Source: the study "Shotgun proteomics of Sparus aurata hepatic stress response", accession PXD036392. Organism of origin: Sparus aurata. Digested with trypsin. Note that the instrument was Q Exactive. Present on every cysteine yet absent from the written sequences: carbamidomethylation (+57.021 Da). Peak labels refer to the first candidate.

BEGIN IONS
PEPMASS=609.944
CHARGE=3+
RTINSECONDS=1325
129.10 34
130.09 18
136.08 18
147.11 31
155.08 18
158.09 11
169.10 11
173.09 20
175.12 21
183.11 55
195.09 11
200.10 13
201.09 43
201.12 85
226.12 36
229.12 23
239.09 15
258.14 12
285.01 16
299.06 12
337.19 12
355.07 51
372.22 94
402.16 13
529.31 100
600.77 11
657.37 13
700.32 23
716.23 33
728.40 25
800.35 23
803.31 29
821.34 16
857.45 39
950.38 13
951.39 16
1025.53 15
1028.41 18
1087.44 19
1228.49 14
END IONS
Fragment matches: [(147.11, "y(1)"), (372.22, "y(3)"), (821.34, "y(7)"), (950.38, "y(8)"), (1087.44, "y(9)"), (600.77, "y(10)²⁺"), (700.32, "y(12)²⁺"), (800.35, "y(14)²⁺"), (229.12, "b(2)"), (129.10, "y(1)-H2O"), (130.09, "y(1)-NH3"), (258.14, "y(2)-NH3"), (201.12, "a(2)"), (951.39, "y(8) iso1")]
Peptide: EVAEAQIHECSSDPQK
Match probability: 99%
Alternatives: n/a
Formula: C74H118N22O30S
Calculated mass: 1826.8105 Da
Intensity explained: 39%
Residues the ladder does not order: E1-V2, A3-E4, A5-Q6, C10-D13, P14-Q15